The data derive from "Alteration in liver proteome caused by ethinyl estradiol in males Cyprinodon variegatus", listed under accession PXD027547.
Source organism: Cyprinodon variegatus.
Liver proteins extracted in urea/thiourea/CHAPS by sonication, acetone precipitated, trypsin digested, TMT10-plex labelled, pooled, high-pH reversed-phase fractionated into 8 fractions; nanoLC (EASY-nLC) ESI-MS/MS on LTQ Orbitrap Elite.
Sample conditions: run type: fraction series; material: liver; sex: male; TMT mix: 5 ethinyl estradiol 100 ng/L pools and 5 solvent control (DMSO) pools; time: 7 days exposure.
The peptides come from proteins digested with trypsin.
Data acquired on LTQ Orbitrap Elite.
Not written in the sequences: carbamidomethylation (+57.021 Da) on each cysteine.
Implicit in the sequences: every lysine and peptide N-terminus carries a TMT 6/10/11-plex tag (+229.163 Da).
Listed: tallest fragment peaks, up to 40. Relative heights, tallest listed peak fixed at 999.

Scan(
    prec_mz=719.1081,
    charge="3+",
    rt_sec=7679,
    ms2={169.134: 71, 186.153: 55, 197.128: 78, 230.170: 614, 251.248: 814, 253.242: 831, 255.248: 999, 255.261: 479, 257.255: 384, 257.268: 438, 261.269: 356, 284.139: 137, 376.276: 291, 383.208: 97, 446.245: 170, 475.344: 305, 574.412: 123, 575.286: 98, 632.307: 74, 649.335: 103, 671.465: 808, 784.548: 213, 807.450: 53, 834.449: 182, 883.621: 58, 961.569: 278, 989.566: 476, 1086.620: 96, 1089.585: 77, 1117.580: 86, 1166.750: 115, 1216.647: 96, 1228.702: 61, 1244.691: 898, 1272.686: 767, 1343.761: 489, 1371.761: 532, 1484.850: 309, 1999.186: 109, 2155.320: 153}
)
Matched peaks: y1 +K = 376.276, y2 +V = 475.344, y3 +V = 574.412, y4 +P = 671.465, y5 +L = 784.548, y6 +V = 883.621, y8 +PW = 1166.750, b2 +TD = 446.245, b3 +E = 575.286, b4 +G = 632.307, b5 +K = 989.566, b6 +P = 1086.620, b8 +WV = 1371.761, b9 +L = 1484.850, a5 = 961.569, p = 2155.320, internal PWV = 383.208, tag ion = 230.170
Best match: TDEGKPWVLPVVK
Posterior probability: 99%
Also possible: none close
Mods: only the fixed ones; Elemental formula: C93[13C]12H170N19[15N]3O25; Theoretical neutral mass: 2154.3021 Da; Mass error: +0.2 ppm; Intensity explained: 39%; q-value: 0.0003; Observed mass: 2154.302 Da; Order not shown by the fragments: T1-D2